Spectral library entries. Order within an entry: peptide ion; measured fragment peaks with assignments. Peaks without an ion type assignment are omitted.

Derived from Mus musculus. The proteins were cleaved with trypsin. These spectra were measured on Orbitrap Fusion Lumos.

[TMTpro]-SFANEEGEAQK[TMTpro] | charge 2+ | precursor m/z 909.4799
-----
(305.2133,76.7%) [intact tag]
(364.2501,18.6%) [a1]
(392.2451,100.0%) [b1]
(451.3185,99.8%) [y1]
(511.3188,17.7%) [a2]
(521.3035,15.8%) [b2-H2O]
(539.3132,55.4%) [b2]
(562.3514,14.9%) [y2-NH3]
(579.3772,40.8%) [y2]
(582.3553,19.4%) [a3]
(610.3506,54.8%) [b3]
(650.4146,74.7%) [y3]
(724.3938,52.2%) [b4]
(779.4558,14.9%) [y4]
(825.4423,13.0%) [a5]
(836.4770,70.6%) [y5]
(853.4363,58.7%) [b5]
(954.4810,18.2%) [a6]
(965.5200,28.6%) [y6]
(982.4769,55.8%) [b6]
(1039.5026,30.7%) [b7]
(1094.5593,19.4%) [y7]
(1140.5466,27.9%) [a8]
(1168.5421,71.1%) [b8]
(1208.6074,19.2%) [y8]
(1239.5793,44.8%) [b9]
(1279.6450,17.3%) [y9]
(1367.6364,28.2%) [b10]
-----
Confidence: very strong, 99%